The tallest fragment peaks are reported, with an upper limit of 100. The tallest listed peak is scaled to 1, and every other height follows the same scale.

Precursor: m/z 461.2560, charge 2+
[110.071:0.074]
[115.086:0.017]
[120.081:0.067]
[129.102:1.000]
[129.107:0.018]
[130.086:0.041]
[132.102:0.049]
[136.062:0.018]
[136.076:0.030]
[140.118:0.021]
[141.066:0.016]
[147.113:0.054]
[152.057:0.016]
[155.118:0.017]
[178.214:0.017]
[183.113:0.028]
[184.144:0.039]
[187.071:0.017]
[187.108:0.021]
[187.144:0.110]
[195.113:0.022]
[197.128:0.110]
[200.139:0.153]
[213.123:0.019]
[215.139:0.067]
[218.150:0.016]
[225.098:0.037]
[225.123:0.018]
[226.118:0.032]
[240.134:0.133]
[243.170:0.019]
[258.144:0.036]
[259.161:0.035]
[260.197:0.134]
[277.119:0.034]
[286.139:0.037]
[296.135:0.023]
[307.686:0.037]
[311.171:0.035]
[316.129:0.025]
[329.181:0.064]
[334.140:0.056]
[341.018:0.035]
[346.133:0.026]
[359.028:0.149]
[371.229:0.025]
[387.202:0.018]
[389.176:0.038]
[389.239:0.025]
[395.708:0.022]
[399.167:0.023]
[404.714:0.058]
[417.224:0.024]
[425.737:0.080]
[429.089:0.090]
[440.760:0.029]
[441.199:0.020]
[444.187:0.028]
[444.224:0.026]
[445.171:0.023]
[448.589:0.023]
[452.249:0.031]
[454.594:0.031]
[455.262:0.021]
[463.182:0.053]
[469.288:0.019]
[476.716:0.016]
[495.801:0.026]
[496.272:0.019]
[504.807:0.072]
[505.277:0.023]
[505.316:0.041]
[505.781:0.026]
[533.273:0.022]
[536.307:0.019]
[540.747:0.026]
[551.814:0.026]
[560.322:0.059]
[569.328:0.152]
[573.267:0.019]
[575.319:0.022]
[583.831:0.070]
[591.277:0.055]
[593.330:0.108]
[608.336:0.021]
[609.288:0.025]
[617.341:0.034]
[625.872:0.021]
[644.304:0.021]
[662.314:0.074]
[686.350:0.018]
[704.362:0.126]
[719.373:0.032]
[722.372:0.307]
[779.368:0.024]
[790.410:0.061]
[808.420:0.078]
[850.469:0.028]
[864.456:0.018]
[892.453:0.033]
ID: AKEGFEKI, 0.99
PTMs: none; Molecular formula: C42H68N10O13; Explained intensity: 31%; Cleavages seen: 7 of 7; Taxon: Homo sapiens; Measured neutral mass: 920.497 Da; Residues whose order the peaks leave open: none
Fragment annotation: y1 at 132.102, y2 at 260.197, y3 at 389.239, y4 at 536.307, y5 at 593.330, y6 at 722.372, y7 at 850.469, y7++ at 425.737, b2 at 200.139, b3 at 329.181, b5 at 533.273, b6 at 662.314, b7 at 790.410, b7++ at 395.708, y2-NH3 at 243.170, y3-H2O at 371.229, y5-H2O at 575.319, y6-H2O at 704.362, y7-NH3++ at 417.224, b2-NH3 at 183.113, b3-H2O at 311.171, b6-H2O at 644.304, a5 at 505.277, parent-H2O++ at 452.249, int. EGF-H2O at 316.129, int. EGF at 334.140, int. EGFE at 463.182, imm. F at 120.081

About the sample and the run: Species sampled: Homo sapiens. Peptides analyzed as is, no protease digest. Precursors were fragmented using HCD; instrument: Orbitrap Fusion Lumos.